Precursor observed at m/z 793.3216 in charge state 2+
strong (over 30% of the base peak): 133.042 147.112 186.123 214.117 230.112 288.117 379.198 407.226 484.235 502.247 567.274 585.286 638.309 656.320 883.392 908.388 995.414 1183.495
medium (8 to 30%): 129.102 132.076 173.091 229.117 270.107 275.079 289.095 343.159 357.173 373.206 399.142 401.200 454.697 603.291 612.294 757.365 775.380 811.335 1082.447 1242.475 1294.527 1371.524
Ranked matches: {"GGC[Carbamidomethyl]QGNENNFETMK": "strong, 90%"}
Precursor error: -0.7 ppm; Share of listed intensity explained: 23%; Backbone bonds with an ion: 5 of 13; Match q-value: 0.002; Protein: PI-actitoxin-Aeq3a-like (LOC116287538, A0A6P8HBL9); Location: 56-69; Precursor neutral mass: 1584.629 Da; Residues the ladder does not order: G1-C3, G5-E7, N8-E11, T12-M13
Peak assignments: y1 = 147.112, y3 = 379.198, y7 = 883.392, y10 = 1183.495, b3 = 275.079, y1-18 = 129.102, y8-17 = 995.414, y11-17 = 1294.527, imm(C(cam)) = 133.042
Another precursor seems to contribute: NVEC[Carbamidomethyl]SSPPYSEC[Carbamidomethyl]R (2+), giving b2 = 214.117, b3 = 343.159, y6 = 811.335, y7 = 908.388, y9 = 1082.447, y10 = 1242.475, y11 = 1371.524

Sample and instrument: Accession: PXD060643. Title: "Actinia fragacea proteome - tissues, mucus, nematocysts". The origin of the sample is Actinia fragacea. SDT lysis with sonication (tissues homogenised), FASP with trypsin digestion, C18 desalting; nano-LC-MS/MS on PepMap C18 column, Q Exactive HF, positive mode, data-dependent top-15 acquisition. Conditions of this sample: extract: SDT buffer protein extract, trypsin digest. Proteins were digested with trypsin. The instrument used was Q Exactive HF.